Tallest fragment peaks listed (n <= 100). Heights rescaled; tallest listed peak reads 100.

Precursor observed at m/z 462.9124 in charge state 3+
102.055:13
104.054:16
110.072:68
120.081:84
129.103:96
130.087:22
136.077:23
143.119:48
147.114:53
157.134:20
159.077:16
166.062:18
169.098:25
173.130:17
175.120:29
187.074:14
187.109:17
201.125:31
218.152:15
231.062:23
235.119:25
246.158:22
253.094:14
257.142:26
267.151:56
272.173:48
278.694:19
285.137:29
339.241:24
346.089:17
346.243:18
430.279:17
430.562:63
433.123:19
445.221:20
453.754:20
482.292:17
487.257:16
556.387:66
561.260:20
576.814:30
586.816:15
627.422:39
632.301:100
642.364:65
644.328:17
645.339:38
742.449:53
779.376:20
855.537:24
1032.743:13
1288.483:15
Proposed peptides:
  VDDDSLDAPIKAK - 0.99
Mods: none
Molecular formula: C59H99N15O23
Calculated mass: 1385.7038 Da
Precursor mass error: +8.3 ppm
Intensity explained: 33%
Backbone bonds with an ion: 9 of 12
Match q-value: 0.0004
Protein: Flagellar protein FliL (C3Y92_11530, A0A4P6HKX6)
Residues: 2-14
Marked peaks:
- y1-18, 129.103
- y1-17, 130.087
- y1, 147.114
- a2, 187.109
- y2-17, 201.125
- y2, 218.152
- y5^2, 278.694
- internal-PIK, 339.241
- internal-DDD, 346.089
- y3, 346.243
- internal-DDDS, 433.123
- y5, 556.387
- y11^2, 586.816
- y6, 627.422
- y12^2, 644.328
- y7, 742.449
- y8, 855.537

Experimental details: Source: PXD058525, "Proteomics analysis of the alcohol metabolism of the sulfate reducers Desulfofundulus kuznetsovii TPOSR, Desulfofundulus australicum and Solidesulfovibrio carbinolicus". Sample details: material: cells; genotype: wild type; treatment: electron donor: methanol; dose: 20 mM; medium: sulfate basal medium with cobalt and vitamin B12; time: mid-exponential phase. enzyme=trypsin. Setup: Orbitrap Exploris 480, HCD.